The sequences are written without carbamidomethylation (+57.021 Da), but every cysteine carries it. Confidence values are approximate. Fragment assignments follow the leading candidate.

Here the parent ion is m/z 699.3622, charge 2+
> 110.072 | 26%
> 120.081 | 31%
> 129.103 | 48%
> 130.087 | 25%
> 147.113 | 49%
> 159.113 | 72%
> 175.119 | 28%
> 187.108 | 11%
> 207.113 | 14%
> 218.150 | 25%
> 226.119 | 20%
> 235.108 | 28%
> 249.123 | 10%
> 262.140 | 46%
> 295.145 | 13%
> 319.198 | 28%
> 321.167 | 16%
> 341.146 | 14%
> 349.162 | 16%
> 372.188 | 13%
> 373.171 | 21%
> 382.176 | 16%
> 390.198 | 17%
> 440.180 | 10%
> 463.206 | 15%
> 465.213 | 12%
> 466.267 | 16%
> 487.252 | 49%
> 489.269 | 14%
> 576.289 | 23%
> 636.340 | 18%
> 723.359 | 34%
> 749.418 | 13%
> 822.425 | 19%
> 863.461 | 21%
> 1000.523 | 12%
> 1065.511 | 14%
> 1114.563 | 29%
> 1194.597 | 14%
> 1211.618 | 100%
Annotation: 147.113 is y1 +K | 262.140 is y2 +D | 390.198 is y3 +Q | 489.269 is y4 +V | 636.340 is y5 +F | 749.418 is y6 +L | 863.461 is y7 +N | 1000.523 is y8 +H | 1114.563 is y10 +GG | 1211.618 is y11 +P | 187.108 is b2 +SV | 129.103 is y1-H2O | 130.087 is y1-NH3 | 372.188 is y3-H2O | 373.171 is y3-NH3 | 1194.597 is y11-NH3 | 159.113 is a2 | 349.162 is PGGH internal | 463.206 is PGGHN internal | 576.289 is PGGHNL internal | 110.072 is immonium H | 120.081 is immonium F
Best candidate: SVPGGHNLFVQDK
How sure: very high, 99%
Calculated mass: 1396.7099 Da | Bonds covered: 10 of 12 | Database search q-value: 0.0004 | Measured neutral mass: 1396.710 Da | Order not fixed by the main ion series: S1-V2

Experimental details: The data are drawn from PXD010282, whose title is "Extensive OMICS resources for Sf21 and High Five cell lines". Organisms in this study: Spodoptera frugiperda and Trichoplusia ni. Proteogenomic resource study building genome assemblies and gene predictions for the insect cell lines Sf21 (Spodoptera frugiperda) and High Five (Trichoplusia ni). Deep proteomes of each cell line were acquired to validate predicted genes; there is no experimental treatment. Experimental condition: strain: Sf21; material: cells; extract: tryptic peptides, high pH reversed-phase prefractionated; method: MaxQuant Andromeda peak list, HCD FTMS. The protease used was trypsin. Fragment m/z values are singly charged equivalents where a charge could be assigned, and as recorded otherwise.